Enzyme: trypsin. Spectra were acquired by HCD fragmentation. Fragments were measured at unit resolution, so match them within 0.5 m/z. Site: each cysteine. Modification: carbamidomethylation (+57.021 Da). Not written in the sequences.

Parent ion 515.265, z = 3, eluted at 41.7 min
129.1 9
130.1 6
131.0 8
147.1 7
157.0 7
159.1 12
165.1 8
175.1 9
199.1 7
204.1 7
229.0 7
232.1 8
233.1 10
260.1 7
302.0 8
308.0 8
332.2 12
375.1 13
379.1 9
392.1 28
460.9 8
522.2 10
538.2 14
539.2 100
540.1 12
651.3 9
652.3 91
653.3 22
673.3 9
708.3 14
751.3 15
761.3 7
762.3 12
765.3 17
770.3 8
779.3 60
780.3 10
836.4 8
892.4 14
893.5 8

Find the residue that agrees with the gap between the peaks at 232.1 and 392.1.
The gap equals 160.0 and corresponds to cysteine (C) with carbamidomethylation, which has a residue mass of 160.0.

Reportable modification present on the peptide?
No, none to report.

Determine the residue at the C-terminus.
Arginine [R].

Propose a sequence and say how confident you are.
IQHGNTGAILFCGR
Probability: 99%
Next best: none in contention

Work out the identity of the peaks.
175.1 y1 | 232.1 y2 | 392.1 y3 | 539.2 y4 | 652.3 y5 | 765.3 y6 | 836.4 y7 | 379.1 b3 | 651.3 b6 | 708.3 b7 | 779.3 b8 | 892.4 b9 | 157.0 y1-H2O | 375.1 y3-NH3 | 522.2 y4-NH3 | 761.3 b8-H2O | 762.3 b8-NH3 | 540.1 y4 isotope | 653.3 y5 isotope | 780.3 b8 isotope

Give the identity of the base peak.
The peak at m/z 539.2 belongs to y4, i.e. the last 4 residues (FCGR), charge 1+.

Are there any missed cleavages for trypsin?
Missed sites: 0.